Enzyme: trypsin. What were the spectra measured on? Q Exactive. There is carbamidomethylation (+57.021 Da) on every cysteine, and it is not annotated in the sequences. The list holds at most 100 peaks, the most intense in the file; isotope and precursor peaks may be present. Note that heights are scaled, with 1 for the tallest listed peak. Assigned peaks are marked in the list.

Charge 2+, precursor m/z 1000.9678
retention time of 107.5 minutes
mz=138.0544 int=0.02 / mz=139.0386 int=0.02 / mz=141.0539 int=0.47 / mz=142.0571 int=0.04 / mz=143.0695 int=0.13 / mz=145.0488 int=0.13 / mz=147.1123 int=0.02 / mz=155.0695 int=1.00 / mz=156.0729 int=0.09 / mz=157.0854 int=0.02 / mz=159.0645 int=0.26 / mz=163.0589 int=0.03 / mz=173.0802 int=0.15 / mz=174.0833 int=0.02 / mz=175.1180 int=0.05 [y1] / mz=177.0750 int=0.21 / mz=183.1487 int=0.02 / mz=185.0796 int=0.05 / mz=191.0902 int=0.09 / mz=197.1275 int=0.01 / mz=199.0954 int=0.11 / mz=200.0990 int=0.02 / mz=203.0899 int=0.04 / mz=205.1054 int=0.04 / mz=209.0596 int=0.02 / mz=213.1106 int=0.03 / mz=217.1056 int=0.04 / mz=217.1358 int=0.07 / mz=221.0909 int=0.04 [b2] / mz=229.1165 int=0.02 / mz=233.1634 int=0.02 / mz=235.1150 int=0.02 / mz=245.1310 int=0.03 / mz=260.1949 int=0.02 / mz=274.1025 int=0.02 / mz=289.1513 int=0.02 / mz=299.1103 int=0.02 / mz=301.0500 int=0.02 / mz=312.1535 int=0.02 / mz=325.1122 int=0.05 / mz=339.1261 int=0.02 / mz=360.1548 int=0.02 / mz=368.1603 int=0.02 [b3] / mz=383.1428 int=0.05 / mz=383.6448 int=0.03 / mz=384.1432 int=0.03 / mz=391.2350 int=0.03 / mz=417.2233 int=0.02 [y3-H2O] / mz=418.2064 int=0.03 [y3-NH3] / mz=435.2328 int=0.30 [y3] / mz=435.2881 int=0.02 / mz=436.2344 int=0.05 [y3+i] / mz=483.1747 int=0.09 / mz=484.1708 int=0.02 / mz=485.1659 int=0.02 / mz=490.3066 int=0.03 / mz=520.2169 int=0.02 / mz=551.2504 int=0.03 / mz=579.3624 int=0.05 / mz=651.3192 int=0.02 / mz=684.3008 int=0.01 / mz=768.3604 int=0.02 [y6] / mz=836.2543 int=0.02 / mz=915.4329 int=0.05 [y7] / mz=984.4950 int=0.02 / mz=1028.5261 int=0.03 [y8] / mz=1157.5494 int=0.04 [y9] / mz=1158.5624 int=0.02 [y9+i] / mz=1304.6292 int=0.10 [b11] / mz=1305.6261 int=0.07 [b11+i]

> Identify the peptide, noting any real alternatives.
YGFDTIFEIFAFDPYR [99%]

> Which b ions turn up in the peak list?
b2, b3 and b11.

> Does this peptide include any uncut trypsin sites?
None.

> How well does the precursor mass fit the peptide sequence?
The deviation from the calculated m/z of 1000.9751 is -7.3 ppm.